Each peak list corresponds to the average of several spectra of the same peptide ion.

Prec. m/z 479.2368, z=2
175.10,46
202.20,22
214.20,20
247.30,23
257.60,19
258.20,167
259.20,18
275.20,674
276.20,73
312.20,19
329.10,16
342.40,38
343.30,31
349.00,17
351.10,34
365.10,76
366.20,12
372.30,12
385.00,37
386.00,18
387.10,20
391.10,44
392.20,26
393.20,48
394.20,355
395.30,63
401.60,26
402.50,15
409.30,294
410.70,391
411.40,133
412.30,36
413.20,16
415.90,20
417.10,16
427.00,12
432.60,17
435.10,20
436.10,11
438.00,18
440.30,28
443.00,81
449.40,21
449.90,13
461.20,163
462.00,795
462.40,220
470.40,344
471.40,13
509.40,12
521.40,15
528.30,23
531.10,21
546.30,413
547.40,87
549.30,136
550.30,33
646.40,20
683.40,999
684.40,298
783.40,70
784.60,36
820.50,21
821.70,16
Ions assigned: 175.10 = y1 +R; 409.30 = y3 +PH; 546.30 = y4 +H; 683.40 = y5 +H; 342.40 = y5^2; 820.50 = y6 +H; 410.70 = y6^2; 275.20 = b2 +HH; 549.30 = b4 +HH; 646.40 = b5 +P; 783.40 = b6 +H; 528.30 = y4-H2O; 394.20 = b3-H2O; 247.30 = a2; 470.40 = prec-H2O^2; 395.30 = b3-H2O 13C; 547.40 = y4 13C; 550.30 = b4 13C; 684.40 = y5 13C; 784.60 = b6 13C
Peptide: HHHHPHR
Match confidence: 99%
PTMs: none
Elemental formula: C41H56N20O8
Theoretical neutral mass: 956.4590 Da
Matched intensity: 64%
Bonds covered: 6 of 6
Protein match: Neurocan core protein (Ncan, P55067)
Protein positions: 1224-1230
Residues the ladder does not order: none

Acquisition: The sample material stems from Rattus norvegicus. Acquired with CID fragmentation. Low-resolution MS/MS; allow 0.5 m/z on fragment masses.